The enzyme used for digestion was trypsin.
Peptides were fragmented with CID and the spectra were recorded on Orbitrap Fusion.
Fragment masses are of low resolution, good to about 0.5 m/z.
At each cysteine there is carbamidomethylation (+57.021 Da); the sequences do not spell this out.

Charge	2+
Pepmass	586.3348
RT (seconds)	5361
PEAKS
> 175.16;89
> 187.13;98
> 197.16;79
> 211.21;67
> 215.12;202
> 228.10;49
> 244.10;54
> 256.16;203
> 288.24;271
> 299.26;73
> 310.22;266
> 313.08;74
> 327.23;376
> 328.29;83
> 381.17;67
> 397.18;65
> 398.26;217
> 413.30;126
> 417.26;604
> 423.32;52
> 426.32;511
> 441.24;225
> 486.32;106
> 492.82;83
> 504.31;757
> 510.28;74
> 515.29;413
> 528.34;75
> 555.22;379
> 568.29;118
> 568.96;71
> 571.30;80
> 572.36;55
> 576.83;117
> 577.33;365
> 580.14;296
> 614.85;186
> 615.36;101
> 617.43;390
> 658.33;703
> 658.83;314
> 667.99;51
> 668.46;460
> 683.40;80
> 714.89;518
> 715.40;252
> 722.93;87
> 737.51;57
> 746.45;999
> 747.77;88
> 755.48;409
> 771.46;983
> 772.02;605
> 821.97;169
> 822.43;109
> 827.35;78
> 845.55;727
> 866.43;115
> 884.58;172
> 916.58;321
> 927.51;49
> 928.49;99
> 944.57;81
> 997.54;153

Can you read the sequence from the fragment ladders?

In neutral form, the 2+ precursor at m/z 586.3348 has a mass of 1170.655 Da.

For the y series, read from the C-terminus and start from water plus a proton (19.018):
y1 175.16: +156.14 = R
y2 288.24: +113.08 = L/I
y3 417.26: +129.02 = E
y4 504.31: +87.05 = S
y5 617.43: +113.12 = L/I
y6 746.45: +129.02 = E
y7 845.55: +99.10 = V
y8 916.58: +71.03 = A
Delta (MH+ - last y): 255.08 = a gap that may be R + V (this step gives no order)

The b-ion series, read from the N-terminus, with a start of 1.007 (one proton):
b? 256.16: +255.15 = a gap that may be R + V (this step gives no order)
b? 327.23: +71.07 = A
b? 426.32: +99.09 = V
b? 555.22: +128.90 = E
b? 668.46: +113.24 = L/I
b? 755.48: +87.02 = S
b? 884.58: +129.10 = E
b? 997.54: +112.96 = L/I
Final b -> MH+ less water: 156.11 = R

That gives <gap 255.15>AVELSELR; these steps do not settle the rest. Each L may be isoleucine.

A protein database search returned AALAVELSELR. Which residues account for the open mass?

255.15 Da is AAL, whose residues add up to 255.158.
The peptide's calculated mass is 1170.661 Da.

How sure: almost certain
Labelled peaks:
y(1) +R	175.16
y(2) +L	288.24
y(3) +E	417.26
y(4) +S	504.31
y(5) +L	617.43
y(6) +E	746.45
y(7) +V	845.55
y(7)^2	423.32
y(8) +A	916.58
y(9)^2 +L	515.29
b(3) +AAL	256.16
b(4) +A	327.23
b(5) +V	426.32
b(6) +E	555.22
b(7) +L	668.46
b(8) +S	755.48
b(9) +E	884.58
b(10) +L	997.54
y(4)-H2O	486.32
y(7)-H2O	827.35
b(4)-NH3	310.22
b(8)-H2O	737.51
b(9)-H2O	866.43
a(3)	228.10
a(4)	299.26
precursor-H2O^2	577.33